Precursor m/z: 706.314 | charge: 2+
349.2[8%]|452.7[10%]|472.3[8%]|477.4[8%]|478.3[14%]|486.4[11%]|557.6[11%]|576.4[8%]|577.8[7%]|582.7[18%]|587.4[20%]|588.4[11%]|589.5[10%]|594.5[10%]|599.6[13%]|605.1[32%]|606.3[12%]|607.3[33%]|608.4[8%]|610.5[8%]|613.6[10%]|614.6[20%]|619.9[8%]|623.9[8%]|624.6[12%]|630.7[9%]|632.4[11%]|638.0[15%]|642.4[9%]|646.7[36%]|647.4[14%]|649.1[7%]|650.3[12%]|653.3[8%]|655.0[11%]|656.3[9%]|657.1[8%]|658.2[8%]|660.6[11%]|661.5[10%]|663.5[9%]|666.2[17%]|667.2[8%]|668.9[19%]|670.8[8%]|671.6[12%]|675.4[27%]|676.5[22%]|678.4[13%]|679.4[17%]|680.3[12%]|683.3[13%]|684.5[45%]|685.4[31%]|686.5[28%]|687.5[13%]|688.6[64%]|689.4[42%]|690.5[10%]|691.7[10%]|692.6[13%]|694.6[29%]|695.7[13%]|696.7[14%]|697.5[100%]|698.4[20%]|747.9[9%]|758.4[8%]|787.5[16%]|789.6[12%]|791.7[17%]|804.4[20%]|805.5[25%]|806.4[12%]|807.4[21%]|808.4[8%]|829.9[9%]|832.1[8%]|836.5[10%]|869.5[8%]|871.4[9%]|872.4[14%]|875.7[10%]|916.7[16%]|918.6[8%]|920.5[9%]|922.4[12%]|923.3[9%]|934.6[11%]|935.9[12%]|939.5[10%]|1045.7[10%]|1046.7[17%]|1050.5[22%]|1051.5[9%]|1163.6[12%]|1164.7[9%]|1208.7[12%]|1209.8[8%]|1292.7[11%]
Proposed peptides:
  NAYEESLDQLET (confident, 99%)
PTMs: none
Theoretical neutral mass: 1410.6151 Da
Explained intensity: 22%
Backbone bonds with an ion: 8 of 11
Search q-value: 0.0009
Specificity: one end was not made by the enzyme
Assigned peaks: 349.2 b3, 478.3 b4, 587.4 y5-H2O, 607.3 b5, 608.4 b5 M+1, 697.5 prec-H2O++, 805.5 y7, 806.4 y7 M+1, 807.4 b7, 808.4 b7 M+1, 922.4 b8, 923.3 b8 M+1, 934.6 y8, 1050.5 b9, 1051.5 b9 M+1, 1163.6 b10, 1164.7 b10 M+1, 1292.7 b11

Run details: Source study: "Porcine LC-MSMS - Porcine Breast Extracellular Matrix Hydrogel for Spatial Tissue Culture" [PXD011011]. Sample from Sus scrofa domesticus. Sample details: material: decellularized breast fatty tissue extracellular matrix. The proteins were cleaved with trypsin. The mass spectrometer was LTQ Orbitrap Elite. Low-resolution MS/MS; allow 0.5 m/z on fragment masses.